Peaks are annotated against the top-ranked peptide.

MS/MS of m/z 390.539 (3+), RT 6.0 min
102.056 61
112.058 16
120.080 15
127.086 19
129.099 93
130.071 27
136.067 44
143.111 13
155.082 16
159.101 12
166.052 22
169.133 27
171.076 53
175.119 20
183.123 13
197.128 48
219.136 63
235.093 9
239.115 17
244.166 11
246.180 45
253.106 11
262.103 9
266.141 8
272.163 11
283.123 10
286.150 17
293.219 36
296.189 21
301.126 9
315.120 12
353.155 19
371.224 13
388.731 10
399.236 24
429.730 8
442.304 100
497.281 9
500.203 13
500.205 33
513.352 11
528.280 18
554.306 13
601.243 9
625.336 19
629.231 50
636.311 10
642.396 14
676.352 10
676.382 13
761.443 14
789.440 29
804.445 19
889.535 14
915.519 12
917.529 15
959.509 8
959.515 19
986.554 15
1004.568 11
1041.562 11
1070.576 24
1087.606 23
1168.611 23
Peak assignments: 239.12 (b2), 246.18 (y2), 315.12 (b5^2), 353.16 (b3), 442.30 (y4), 629.23 (b5)
Proposed peptides: {"THNM(+15.99)EVPVVK": "very likely"}
PTMs: oxidation on M4
Calculated monoisotopic mass: 1168.5910 Da
Share of listed intensity explained: 17%
Cleavages seen: 5 of 9
Observed mass: 1168.595 Da
Order not fixed by the main ion series: T1-H2, M4-E5, P7-V8, V9-K10

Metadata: Proteins were digested with trypsin.